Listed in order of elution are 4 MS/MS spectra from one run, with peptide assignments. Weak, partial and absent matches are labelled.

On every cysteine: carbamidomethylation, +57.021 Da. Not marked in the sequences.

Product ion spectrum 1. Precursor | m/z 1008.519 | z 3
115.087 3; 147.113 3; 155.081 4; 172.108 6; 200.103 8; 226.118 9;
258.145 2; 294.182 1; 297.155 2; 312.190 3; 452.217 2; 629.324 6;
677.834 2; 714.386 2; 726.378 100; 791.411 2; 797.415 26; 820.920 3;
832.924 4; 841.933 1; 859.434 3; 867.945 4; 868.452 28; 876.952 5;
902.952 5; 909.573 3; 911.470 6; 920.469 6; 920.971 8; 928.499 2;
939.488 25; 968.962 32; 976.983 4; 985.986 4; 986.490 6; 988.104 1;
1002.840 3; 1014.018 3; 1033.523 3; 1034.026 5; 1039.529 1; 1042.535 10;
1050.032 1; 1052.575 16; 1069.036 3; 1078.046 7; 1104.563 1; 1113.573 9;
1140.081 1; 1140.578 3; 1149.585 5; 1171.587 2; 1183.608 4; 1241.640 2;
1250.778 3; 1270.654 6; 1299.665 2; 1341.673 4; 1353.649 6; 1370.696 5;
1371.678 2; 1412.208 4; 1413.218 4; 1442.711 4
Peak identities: 147.113 (y1), 629.324 (y5), 726.378 (y6), 797.415 (y7), 868.452 (y8), 939.488 (y9), 1052.575 (y10), 1183.608 (y11), 1270.654 (y12), 1341.673 (y13), 1442.711 (y14), 1299.665 (y25(2+)), 1412.208 (y27(2+)), 200.103 (b2), 297.155 (b3), 928.499 (b9), 1113.573 (b11), 1241.640 (b12), 1370.696 (b13), 876.952 (b17(2+)), 920.469 (b18(2+)), 985.986 (b19(2+)), 1042.535 (b20(2+)), 1078.046 (b21(2+)), 258.145 (y2-NH3), 911.470 (b9-NH3), 1039.529 (b10-NH3), 1353.649 (b13-NH3), 832.924 (b16-NH3(2+)), 867.945 (b17-H2O(2+)), 976.983 (b19-H2O(2+)), 1033.523 (b20-H2O(2+)), 1034.026 (b20-NH3(2+)), 1069.036 (b21-H2O(2+)), 1104.563 (b22-H2O(2+)), 1140.081 (b23-H2O(2+)), 1140.578 (b23-NH3(2+)), 172.108 (a2), 226.118 (int(PQ)), 294.182 (int(PLT-H2O)), 312.190 (int(PLT)), 452.217 (int(PPQE)), 920.971 (b18(2+) 13C), 986.490 (b19(2+) 13C)
Shortlist:
1) QAPQPAVHVQGQEPLTASMLAAAPPQEQK at M+1	90%

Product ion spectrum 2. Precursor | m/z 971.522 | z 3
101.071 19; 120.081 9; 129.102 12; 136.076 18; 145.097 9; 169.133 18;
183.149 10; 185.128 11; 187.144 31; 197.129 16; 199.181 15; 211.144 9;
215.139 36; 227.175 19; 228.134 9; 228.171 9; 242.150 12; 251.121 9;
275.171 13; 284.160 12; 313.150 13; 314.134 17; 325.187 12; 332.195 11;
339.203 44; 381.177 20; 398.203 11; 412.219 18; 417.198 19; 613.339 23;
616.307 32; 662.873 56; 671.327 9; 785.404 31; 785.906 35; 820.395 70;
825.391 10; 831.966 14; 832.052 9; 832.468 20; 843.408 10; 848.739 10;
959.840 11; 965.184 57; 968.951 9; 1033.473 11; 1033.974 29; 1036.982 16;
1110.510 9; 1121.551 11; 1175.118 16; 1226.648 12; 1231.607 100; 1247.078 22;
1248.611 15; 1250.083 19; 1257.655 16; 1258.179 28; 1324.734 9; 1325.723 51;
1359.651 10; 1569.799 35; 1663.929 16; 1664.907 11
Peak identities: 820.395 (y7), 1231.607 (y11), 616.307 (y11(2+)), 1569.799 (y14), 785.404 (y14(2+)), 398.203 (b4), 671.327 (y12-H2O(2+)), 381.177 (b4-NH3), 1226.648 (b12-NH3), 613.339 (b12-H2O(2+)), 1324.734 (b13-H2O), 1325.723 (b13-NH3), 662.873 (b13-H2O(2+)), 1663.929 (b16-NH3), 831.966 (b16-H2O(2+)), 832.468 (b16-NH3(2+)), 101.071 (a1), 965.184 (prec-H2O(3+)), 169.133 (int(VP-CO)), 183.149 (int(PL-CO)), 187.144 (int(LT-CO)), 197.129 (int(VP)), 211.144 (int(PL)), 215.139 (int(LT)), 228.134 (int(QV)), 242.150 (int(LQ)), 313.150 (int(QPS)), 325.187 (int(QVP)), 339.203 (int(PLQ)), 412.219 (int(PSQV)), 120.081 (imm F), 785.906 (y14(2+) 13C)
Shortlist:
1) QPATPLTVGHLQVPLQPSQVPQFSEGR at M+1	60%

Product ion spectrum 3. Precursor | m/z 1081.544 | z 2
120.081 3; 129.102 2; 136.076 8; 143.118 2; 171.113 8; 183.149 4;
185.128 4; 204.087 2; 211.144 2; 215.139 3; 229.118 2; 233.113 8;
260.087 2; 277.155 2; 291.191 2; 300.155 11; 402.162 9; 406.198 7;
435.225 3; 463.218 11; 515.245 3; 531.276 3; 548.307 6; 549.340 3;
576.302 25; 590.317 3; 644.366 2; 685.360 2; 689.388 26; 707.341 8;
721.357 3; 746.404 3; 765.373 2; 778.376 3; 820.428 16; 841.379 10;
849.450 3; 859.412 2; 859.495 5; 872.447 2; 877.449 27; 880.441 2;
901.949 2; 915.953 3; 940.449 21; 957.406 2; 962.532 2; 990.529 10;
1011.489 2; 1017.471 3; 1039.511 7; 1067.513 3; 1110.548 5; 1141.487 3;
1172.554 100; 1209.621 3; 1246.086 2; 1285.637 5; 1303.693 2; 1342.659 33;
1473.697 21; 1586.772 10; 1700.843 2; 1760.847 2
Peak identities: 233.113 (y2), 531.276 (y5), 1172.554 (y11), 1285.637 (y12), 1342.659 (y13), 1473.697 (y14), 1586.772 (y15), 171.113 (b2), 300.155 (b3), 463.218 (b4), 576.302 (b5), 689.388 (b6), 820.428 (b7), 877.449 (b8), 990.529 (b9), 880.441 (b16(2+)), 915.953 (b17(2+)), 143.118 (a2), 435.225 (a4), 548.307 (a5), 849.450 (a8), 962.532 (a9), 183.149 (int(IP-CO)), 211.144 (int(IP)), 229.118 (int(VE)), 277.155 (int(YL)), 406.198 (int(EYL)), 136.076 (imm Y)
Shortlist:
1) AVEYLLMGIPGDRESQAVVD	99%

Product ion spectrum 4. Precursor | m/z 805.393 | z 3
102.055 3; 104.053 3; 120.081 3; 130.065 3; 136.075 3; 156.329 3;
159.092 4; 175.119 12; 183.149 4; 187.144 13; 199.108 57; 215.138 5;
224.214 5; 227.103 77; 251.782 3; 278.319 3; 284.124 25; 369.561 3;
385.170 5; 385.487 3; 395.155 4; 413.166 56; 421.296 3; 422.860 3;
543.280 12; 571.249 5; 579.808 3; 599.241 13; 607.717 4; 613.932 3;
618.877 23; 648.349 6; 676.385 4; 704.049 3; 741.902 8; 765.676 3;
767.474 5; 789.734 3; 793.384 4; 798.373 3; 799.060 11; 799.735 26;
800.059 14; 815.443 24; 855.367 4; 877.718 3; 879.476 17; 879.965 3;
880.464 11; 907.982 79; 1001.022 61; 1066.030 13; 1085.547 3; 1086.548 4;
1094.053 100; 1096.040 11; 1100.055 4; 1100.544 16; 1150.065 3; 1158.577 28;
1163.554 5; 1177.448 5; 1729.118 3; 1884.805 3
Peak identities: 175.119 (y1), 767.474 (y7), 618.877 (y11(2+)), 676.385 (y12(2+)), 741.902 (y13(2+)), 815.443 (y14(2+)), 879.476 (y15(2+)), 907.982 (y16(2+)), 1001.022 (y17(2+)), 1094.053 (y19(2+)), 1158.577 (y20(2+)), 227.103 (b2), 284.124 (b3), 413.166 (b4), 599.241 (b5), 1177.448 (b10), 1085.547 (y19-NH3(2+)), 1150.065 (y20-NH3(2+)), 395.155 (b4-H2O), 199.108 (a2), 385.170 (a4), 571.249 (a5), 799.060 (prec-H2O(3+)), 187.144 (int(TL-CO)), 215.138 (int(TL)), 102.055 (imm E), 104.053 (imm M), 120.081 (imm F), 159.092 (imm W)
Shortlist:
1) PEGEWGQFMDALREPLPATLR at M+1	90%

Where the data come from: Material from Homo sapiens was analysed. Precursor fragmentation: HCD.